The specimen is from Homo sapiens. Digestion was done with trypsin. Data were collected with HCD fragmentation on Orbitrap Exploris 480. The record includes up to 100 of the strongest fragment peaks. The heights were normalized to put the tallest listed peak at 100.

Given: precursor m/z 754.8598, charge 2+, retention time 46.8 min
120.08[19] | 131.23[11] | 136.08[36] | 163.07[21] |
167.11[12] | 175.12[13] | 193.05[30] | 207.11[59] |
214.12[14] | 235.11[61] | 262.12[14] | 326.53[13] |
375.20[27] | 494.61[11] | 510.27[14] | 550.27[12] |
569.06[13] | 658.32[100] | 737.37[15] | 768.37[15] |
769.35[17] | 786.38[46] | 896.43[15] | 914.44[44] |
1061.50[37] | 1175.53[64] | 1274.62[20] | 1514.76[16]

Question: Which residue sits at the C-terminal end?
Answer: R = arginine.

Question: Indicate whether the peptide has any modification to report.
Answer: Negative.

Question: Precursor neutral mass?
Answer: Result 1507.705 Da; calc: (m/z − 1.00728) × 2.

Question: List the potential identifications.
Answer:
  AYVNFQQPADAER (99%)

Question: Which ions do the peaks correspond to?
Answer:
y1 +R: 175.12
y3 +AE: 375.20
y6 +PAD: 658.32
y7 +Q: 786.38
y8 +Q: 914.44
y9 +F: 1061.50
y10 +N: 1175.53
y11 +V: 1274.62
b2 +AY: 235.11
y7-H2O: 768.37
y7-NH3: 769.35
y8-H2O: 896.43
a2: 207.11
int VN: 214.12
int NF: 262.12
imm(F): 120.08
imm(Y): 136.08

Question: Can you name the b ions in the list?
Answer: b2.

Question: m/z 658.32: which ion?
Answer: The peak at m/z 658.32 belongs to y6, i.e. the last 6 residues (PADAER), charge 1+.

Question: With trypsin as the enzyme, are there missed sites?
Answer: Zero.

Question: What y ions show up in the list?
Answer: y1, y3, y6, y7, y8, y9, y10 and y11.